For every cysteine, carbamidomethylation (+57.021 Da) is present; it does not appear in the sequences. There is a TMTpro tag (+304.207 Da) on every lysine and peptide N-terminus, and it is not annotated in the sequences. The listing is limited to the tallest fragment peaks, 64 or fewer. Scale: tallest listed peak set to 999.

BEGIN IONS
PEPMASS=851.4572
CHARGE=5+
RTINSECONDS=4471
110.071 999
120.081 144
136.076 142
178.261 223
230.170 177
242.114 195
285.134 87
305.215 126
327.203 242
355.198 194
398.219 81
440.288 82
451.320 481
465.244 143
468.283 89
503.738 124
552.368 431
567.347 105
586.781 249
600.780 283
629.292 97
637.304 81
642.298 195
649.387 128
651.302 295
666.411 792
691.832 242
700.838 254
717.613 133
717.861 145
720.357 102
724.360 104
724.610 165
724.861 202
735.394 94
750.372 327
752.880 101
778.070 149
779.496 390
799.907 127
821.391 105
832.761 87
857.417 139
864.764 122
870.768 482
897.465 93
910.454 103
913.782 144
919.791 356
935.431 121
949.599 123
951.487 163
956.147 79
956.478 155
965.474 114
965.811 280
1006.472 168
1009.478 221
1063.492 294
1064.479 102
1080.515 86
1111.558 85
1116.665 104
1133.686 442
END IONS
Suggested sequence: CQGGNNAGHTVVVDGKEYDFHLLPSGIINTK (confidence 99%)
PTMs: only the fixed ones | Precursor mass error: -0.6 ppm | Explained intensity: 71% | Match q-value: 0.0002 | Protein: Adenylosuccinate synthetase isozyme 1 (Adss1, P28650) | Organism: Mus musculus | Observed mass: 4252.250 Da | Stretches of unproven order: Q2-N5, G15-E17, Y18-D19, P24-S25, G26-I27
What each peak is: 110.071 = immonium H; 120.081 = immonium F; 136.076 = immonium Y; 242.114 = int(PSG); 285.134 = int(FH); 305.215 = tag ion; 355.198 = int(LPSG); 398.219 = int(FHL); 451.320 = y1+; 465.244 = b1+; 468.283 = int(PSGII); 552.368 = y2+; 567.347 = y8++; 600.780 = b9++; 642.298 = b10-H2O++; 649.387 = y3-NH3+; 651.302 = b10++; 666.411 = y3+; 691.832 = b11-H2O++; 700.838 = b11++; 750.372 = b12++; 778.070 = b17+++; 779.496 = y4+; 799.907 = b13++; 821.391 = b5+; 857.417 = b14++; 870.768 = b19+++; 919.791 = b20+++; 935.431 = b6+; 949.599 = y6+; 965.474 = b21+++; 965.811 = b21+++ isotope; 1006.472 = b7+; 1063.492 = b8+; 1116.665 = y8-NH3+; 1133.686 = y8+

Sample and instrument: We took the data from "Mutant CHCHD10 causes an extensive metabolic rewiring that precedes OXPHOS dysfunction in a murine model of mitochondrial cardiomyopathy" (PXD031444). Organism: Mus musculus. Sample details: material: heart. The digestion used trypsin. Mass spectrometer Orbitrap Fusion Lumos, fragmentation HCD.